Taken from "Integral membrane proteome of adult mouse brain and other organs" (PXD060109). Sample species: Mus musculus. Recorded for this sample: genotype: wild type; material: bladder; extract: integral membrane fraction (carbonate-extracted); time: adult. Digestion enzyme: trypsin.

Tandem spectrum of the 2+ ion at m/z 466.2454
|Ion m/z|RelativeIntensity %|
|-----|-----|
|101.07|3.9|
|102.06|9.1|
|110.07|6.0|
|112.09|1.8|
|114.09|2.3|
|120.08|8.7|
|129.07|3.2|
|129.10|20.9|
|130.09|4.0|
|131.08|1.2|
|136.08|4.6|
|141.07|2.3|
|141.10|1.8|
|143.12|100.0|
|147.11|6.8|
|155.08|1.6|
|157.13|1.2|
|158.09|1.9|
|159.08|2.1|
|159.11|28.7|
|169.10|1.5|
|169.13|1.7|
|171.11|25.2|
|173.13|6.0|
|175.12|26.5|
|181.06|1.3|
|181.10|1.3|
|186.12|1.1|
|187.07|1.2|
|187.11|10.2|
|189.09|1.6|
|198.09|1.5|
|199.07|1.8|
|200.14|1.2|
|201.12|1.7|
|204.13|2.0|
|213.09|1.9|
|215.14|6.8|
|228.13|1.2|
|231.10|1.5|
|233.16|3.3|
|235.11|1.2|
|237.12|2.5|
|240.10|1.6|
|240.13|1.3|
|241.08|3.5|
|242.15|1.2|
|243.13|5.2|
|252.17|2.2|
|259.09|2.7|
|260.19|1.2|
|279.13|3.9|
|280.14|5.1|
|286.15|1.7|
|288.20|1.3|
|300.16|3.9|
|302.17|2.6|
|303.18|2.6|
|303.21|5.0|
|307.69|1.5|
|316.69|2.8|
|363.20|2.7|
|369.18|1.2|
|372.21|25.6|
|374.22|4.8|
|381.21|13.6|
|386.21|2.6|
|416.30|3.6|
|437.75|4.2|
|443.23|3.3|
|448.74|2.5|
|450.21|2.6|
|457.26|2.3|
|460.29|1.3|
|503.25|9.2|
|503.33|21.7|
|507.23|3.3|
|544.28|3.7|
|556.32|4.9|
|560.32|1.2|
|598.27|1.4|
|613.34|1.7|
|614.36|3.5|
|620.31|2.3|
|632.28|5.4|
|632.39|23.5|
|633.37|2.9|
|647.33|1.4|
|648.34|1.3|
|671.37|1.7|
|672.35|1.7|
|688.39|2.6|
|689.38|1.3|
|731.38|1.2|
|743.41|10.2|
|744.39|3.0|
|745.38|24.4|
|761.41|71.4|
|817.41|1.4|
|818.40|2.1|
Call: SVLEEAQR (95%)
Bonds covered: 5 of 7
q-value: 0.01
Explained peaks:
- y1, 175.12
- y2, 303.18
- y3, 374.22
- y4, 503.25
- y6, 745.38
- b2, 187.11
- y1-NH3, 158.09
- y2-NH3, 286.15
- b2-H2O, 169.10
- a2, 159.11
- imm. Q, 101.07
- imm. E, 102.06
- imm. R-NH3, 112.09